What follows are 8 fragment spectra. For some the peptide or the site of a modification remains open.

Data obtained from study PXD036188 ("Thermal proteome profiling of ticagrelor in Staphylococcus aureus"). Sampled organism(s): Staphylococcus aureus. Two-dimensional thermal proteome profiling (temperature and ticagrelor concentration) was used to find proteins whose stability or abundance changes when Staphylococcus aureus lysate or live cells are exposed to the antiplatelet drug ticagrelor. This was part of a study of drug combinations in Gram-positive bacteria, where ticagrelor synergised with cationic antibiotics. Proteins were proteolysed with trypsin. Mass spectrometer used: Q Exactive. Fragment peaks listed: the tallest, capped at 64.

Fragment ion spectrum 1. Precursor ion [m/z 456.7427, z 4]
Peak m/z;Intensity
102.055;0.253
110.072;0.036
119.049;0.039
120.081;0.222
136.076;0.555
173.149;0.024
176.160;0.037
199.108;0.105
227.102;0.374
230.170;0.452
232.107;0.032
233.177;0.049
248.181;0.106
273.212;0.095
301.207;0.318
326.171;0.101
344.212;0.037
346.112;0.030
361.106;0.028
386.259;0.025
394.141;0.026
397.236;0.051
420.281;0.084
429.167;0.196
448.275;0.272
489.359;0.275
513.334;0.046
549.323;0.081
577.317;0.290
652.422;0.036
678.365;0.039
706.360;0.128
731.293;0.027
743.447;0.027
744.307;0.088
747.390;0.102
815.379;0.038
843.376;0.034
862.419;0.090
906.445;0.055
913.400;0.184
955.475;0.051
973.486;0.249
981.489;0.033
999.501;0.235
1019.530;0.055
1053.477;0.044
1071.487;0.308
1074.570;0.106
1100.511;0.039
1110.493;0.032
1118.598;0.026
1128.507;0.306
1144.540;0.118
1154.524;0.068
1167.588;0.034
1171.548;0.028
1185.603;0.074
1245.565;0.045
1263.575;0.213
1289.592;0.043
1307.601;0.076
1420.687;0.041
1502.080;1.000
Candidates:
1) (+229.16)-AFEEVLDTYLK(+229.16), carrying a calcium ion in place of two protons (+37.947 Da) at an undetermined site	0.90
Neutral mass: 1822.942 Da
Fragment ions: {"489.359": "y2", "652.422": "y3", "906.445": "y5", "1019.530": "y6", "1118.598": "y7", "301.207": "b1", "448.275": "b2", "577.317": "b3", "706.360": "b4", "1071.487": "b7", "1053.477": "b7-H2O", "1154.524": "b8-H2O", "273.212": "a1", "420.281": "a2", "549.323": "a3", "678.365": "a4", "102.055": "imm E", "120.081": "imm F", "136.076": "imm Y", "230.170": "tag ion"}

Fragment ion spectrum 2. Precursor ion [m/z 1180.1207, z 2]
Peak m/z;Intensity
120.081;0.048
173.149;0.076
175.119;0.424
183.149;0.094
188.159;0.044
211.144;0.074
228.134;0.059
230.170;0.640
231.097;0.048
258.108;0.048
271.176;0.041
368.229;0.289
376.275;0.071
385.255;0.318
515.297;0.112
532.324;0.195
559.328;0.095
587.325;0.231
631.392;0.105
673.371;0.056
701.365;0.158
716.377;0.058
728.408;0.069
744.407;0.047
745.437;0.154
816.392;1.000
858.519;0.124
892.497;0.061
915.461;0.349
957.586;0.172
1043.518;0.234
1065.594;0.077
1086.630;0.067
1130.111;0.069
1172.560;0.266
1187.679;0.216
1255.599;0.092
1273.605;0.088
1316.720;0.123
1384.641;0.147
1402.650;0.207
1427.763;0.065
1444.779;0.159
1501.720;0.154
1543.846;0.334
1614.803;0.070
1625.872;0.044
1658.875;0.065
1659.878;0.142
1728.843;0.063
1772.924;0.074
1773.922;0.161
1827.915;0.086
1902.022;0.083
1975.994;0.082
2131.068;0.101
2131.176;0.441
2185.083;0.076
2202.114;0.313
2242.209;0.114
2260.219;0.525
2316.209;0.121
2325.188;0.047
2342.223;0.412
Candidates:
1) (+229.16)-EK(+100.02)NDVQETEVINVFPIR	0.90
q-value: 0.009
From protein: Cell division protein FtsA (ftsA, P63764)
Neutral mass: 2358.227 Da
Fragment ions: {"175.119": "y1", "385.255": "y3", "532.324": "y4", "631.392": "y5", "745.437": "y6", "858.519": "y7", "957.586": "y8", "1086.630": "y9", "1187.679": "y10", "1316.720": "y11", "1444.779": "y12", "1543.846": "y13", "1658.875": "y14", "1772.924": "y15", "587.325": "b2", "701.365": "b3", "816.392": "b4", "915.461": "b5", "1043.518": "b6", "1172.560": "b7", "1273.605": "b8", "1402.650": "b9", "1501.720": "b10", "1614.803": "b11", "1728.843": "b12", "1827.915": "b13", "271.176": "y2-NH3", "368.229": "y3-NH3", "515.297": "y4-NH3", "728.408": "y6-NH3", "1427.763": "y12-NH3", "1255.599": "b8-H2O", "1384.641": "b9-H2O", "559.328": "a2", "673.371": "a3", "183.149": "internal PI-CO", "211.144": "internal PI", "228.134": "internal VQ", "231.097": "internal ET", "258.108": "internal QE", "120.081": "imm F", "230.170": "tag ion"}

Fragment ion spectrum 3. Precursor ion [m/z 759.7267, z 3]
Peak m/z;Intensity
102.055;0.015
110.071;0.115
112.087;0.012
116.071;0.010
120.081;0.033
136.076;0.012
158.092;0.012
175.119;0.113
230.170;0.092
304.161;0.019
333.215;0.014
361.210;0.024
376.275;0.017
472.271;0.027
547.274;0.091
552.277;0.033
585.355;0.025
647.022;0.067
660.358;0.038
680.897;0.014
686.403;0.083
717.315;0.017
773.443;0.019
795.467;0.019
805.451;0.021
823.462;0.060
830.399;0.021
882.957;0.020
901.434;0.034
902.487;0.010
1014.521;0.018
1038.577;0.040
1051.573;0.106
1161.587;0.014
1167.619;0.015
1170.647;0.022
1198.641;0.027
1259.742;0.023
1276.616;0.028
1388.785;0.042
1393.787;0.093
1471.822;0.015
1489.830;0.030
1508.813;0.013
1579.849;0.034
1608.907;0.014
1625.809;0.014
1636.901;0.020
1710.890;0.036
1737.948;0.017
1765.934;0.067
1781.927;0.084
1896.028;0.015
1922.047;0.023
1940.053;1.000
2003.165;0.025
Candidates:
1) (+229.16)-NQITHIDFLAINM(+15.99)SEER as its M+1 isotope	0.98
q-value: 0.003
From protein: Large ribosomal subunit protein bL25 (rplY, Q99WA2)
Neutral mass: 2276.158 Da (M+1 peak)
Fragment ions: {"175.119": "y1", "304.161": "y2", "472.271": "b2", "585.355": "b3", "686.403": "b4", "823.462": "b5", "1051.573": "b7", "1198.641": "b8", "805.451": "b12++", "158.092": "y1-NH3", "717.315": "y6-CH4SO", "830.399": "y7-CH4SO", "901.434": "y8-CH4SO", "1014.521": "y9-CH4SO", "1161.587": "y10-CH4SO", "1276.616": "y11-CH4SO", "795.467": "a5", "1170.647": "a8", "102.055": "imm E", "110.071": "imm H", "112.087": "imm R-NH3", "120.081": "imm F", "230.170": "tag ion"}

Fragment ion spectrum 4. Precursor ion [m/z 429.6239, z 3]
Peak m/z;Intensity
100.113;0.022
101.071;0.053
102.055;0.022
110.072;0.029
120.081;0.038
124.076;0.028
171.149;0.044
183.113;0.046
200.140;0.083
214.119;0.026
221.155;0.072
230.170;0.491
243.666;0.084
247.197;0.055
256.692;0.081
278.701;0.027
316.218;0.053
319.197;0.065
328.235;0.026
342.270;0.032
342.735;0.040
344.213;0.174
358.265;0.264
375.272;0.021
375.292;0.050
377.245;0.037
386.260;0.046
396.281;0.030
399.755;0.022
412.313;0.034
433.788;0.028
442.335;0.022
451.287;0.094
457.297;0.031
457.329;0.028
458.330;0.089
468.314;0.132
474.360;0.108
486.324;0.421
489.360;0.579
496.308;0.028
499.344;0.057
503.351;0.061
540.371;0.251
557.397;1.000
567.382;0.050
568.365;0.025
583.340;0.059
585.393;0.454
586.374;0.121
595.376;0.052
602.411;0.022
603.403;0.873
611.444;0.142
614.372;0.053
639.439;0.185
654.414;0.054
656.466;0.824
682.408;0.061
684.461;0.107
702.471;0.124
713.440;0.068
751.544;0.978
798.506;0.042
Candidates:
1) (+229.16)-KQVVNLK(+229.16)	0.30
2) K(+229.16)QVVNLK(+229.16)	0.25
The site of the modification is ambiguous.
Neutral mass: 1285.850 Da
Fragment ions (first sequence): {"489.360": "y2", "603.403": "y3", "702.471": "y4", "358.265": "b1", "486.324": "b2", "243.666": "b2++", "585.393": "b3", "684.461": "b4", "342.735": "b4++", "798.506": "b5", "399.755": "b5++", "586.374": "y3-NH3", "468.314": "b2-H2O", "567.382": "b3-H2O", "568.365": "b3-NH3", "458.330": "a2", "557.397": "a3", "656.466": "a4", "214.119": "internal VN", "101.071": "imm Q", "230.170": "tag ion"}

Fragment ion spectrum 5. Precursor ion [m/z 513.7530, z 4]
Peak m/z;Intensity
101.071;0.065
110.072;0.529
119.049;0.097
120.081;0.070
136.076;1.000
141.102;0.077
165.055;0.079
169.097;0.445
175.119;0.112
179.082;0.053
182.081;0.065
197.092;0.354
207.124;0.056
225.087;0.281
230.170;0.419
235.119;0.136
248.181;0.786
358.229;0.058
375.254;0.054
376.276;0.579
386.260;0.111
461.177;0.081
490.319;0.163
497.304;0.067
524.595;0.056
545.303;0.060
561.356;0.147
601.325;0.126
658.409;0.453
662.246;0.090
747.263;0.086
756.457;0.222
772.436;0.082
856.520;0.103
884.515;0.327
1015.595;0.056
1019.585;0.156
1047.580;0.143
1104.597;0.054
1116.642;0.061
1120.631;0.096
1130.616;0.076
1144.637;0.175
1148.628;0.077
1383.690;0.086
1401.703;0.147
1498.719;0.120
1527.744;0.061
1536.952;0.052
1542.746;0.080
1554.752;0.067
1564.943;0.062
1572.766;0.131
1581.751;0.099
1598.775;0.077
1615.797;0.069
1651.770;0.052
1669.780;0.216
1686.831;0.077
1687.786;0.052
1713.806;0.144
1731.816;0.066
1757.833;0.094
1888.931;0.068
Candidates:
1) (+229.16)-QRIEQYTLENTNIY and a calcium ion in place of two protons (+37.947 Da), position not fixed by the fragments	0.75
Neutral mass: 2050.983 Da
Fragment ions: {"182.081": "y1", "358.229": "b1", "756.457": "b4", "884.515": "b5", "1047.580": "b6", "1148.628": "b7", "1542.746": "b10", "1757.833": "b12", "497.304": "b2-NH3", "1130.616": "b7-H2O", "856.520": "a5", "1019.585": "a6", "1120.631": "a7", "101.071": "imm Q", "136.076": "imm Y", "230.170": "tag ion"}

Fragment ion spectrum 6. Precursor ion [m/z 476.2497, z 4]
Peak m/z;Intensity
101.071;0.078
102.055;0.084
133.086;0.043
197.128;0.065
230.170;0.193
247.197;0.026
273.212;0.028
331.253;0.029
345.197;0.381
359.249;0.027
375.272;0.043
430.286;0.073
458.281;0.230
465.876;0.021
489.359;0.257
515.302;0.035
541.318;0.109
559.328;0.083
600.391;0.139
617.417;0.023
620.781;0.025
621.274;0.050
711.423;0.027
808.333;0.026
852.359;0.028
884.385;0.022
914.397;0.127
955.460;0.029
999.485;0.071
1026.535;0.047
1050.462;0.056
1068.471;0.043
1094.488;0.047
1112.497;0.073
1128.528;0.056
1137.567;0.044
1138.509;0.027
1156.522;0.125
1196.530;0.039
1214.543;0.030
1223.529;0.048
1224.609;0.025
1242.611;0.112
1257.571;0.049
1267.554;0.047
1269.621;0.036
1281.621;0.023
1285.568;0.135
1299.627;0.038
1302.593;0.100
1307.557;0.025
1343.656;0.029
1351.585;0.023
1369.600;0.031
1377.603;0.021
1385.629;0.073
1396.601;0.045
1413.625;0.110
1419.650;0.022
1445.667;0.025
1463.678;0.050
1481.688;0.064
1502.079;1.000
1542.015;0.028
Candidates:
1) (+229.16)-DLTTSEIEEQIK(+229.16) with a calcium ion in place of two protons (+37.947 Da) (unlocalised)	0.90
From protein: Large ribosomal subunit protein uL29 (rpmC, P66172)
Neutral mass: 1900.970 Da
Fragment ions: {"489.359": "y2", "617.417": "y3", "1242.611": "y8", "1343.656": "y9", "345.197": "b1", "458.281": "b2", "559.328": "b3", "914.397": "b6", "1156.522": "b8", "1285.568": "b9", "1413.625": "b10", "359.249": "y1-NH3", "600.391": "y3-NH3", "1137.567": "y7-H2O", "1224.609": "y8-H2O", "541.318": "b3-H2O", "1138.509": "b8-H2O", "1267.554": "b9-H2O", "1396.601": "b10-NH3", "430.286": "a2", "1128.528": "a8", "1257.571": "a9", "1385.629": "a10", "101.071": "imm Q", "102.055": "imm E", "230.170": "tag ion"}

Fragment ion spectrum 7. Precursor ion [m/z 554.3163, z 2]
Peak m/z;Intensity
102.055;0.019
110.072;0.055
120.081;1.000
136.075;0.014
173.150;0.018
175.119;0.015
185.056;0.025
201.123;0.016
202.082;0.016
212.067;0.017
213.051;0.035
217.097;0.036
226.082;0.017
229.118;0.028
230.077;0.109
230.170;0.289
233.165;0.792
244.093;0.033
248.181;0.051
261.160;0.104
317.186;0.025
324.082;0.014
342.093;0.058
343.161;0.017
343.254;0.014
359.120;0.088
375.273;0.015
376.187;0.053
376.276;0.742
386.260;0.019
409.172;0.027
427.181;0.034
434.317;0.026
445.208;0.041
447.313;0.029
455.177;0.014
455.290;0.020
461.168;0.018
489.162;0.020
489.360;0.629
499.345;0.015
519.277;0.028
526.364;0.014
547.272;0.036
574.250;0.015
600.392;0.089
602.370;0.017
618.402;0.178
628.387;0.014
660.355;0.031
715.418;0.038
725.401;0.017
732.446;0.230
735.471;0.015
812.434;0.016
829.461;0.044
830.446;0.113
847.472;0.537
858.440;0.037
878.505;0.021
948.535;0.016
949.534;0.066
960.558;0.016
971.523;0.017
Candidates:
1) FIDNELK(+229.16)	0.99
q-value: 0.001
From protein: Small ribosomal subunit protein uS3 (rpsC, P66552)
Neutral mass: 1106.618 Da
Fragment ions: {"376.276": "y1", "489.360": "y2", "618.402": "y3", "732.446": "y4", "847.472": "y5", "960.558": "y6", "261.160": "b2", "376.187": "b3", "600.392": "y3-H2O", "715.418": "y4-NH3", "829.461": "y5-H2O", "830.446": "y5-NH3", "233.165": "a2", "201.123": "internal ID-CO", "202.082": "internal DN-CO", "226.082": "internal NE-H2O", "229.118": "internal ID", "230.077": "internal DN", "244.093": "internal NE", "343.161": "internal IDN", "359.120": "internal DNE", "102.055": "imm E", "120.081": "imm F", "230.170": "tag ion"}

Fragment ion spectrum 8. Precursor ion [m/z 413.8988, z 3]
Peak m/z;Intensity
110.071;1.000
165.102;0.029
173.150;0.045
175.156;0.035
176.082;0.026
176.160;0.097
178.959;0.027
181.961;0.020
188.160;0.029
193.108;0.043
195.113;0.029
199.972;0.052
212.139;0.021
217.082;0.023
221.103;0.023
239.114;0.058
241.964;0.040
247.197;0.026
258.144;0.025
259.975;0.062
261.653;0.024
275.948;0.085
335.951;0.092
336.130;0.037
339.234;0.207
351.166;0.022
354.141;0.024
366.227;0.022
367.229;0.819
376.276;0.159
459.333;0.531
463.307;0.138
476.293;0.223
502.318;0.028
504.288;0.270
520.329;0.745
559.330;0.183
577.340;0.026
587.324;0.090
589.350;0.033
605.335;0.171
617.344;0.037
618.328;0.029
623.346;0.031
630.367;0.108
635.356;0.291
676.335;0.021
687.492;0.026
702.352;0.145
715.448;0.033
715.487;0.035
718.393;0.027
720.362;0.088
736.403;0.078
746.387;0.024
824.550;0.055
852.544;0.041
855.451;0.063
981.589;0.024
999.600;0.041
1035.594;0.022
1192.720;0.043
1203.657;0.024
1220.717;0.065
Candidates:
1) (+229.16)-HHTN(+0.98)GSK(+229.16)	0.99
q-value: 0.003
From protein: Queuine tRNA-ribosyltransferase (tgt, P66904)
Neutral mass: 1238.675 Da
Fragment ions: {"376.276": "y1", "463.307": "y2", "520.329": "y3", "635.356": "y4", "736.403": "y5", "367.229": "b1", "504.288": "b2", "605.335": "b3", "720.362": "b4", "502.318": "y3-H2O", "617.344": "y4-H2O", "618.328": "y4-NH3", "718.393": "y5-H2O", "855.451": "y6-H2O", "587.324": "b3-H2O", "702.352": "b4-H2O", "339.234": "a1", "476.293": "a2", "577.340": "a3", "217.082": "internal TN(+0.98)", "221.103": "internal HT-H2O", "239.114": "internal HT", "336.130": "internal HTN(+0.98)-H2O", "354.141": "internal HTN(+0.98)", "110.071": "imm H"}